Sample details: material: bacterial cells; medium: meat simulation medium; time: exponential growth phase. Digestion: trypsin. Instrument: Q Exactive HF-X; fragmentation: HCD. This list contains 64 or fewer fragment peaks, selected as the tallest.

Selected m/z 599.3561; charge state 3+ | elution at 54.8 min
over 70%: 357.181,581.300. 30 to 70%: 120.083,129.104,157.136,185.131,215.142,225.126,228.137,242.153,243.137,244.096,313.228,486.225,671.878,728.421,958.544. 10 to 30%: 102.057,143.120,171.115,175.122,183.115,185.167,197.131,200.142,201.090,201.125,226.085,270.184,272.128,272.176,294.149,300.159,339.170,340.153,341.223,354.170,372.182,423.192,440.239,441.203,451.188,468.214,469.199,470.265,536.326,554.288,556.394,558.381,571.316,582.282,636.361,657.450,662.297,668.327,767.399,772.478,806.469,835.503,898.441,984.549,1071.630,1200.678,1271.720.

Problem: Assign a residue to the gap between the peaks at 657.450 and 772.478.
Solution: The distance between the peaks is 115.028, which fits the residue mass of aspartate (D), 115.027.

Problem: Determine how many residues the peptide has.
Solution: Peptide length = 18 residues.

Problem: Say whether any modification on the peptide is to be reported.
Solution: None to report.

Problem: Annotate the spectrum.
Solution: 228.14 = internal AGV; 958.54 = y9; 157.14 = a2; 185.13 = b2; 242.15 = b3; 728.42 = y14++; 313.23 = a4; 671.88 = y13++; 341.22 = b4; 636.36 = y12++; 102.06 = immonium E; 1071.63 = y10; 806.47 = y16++; 175.12 = y1; 558.38 = y5; 772.48 = y7; 270.18 = internal GVL; 272.13 = internal AAE; 1271.72 = y12; 657.45 = y6; 1200.68 = y11

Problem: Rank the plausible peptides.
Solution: LAGVLAAELGEDVALAKR
Certainty: high
Likely also present: GLEMVMNTFR [z=2] - 171.12 = b2; 300.16 = b3; 668.33 = y5; 767.40 = y6; 898.44 = y7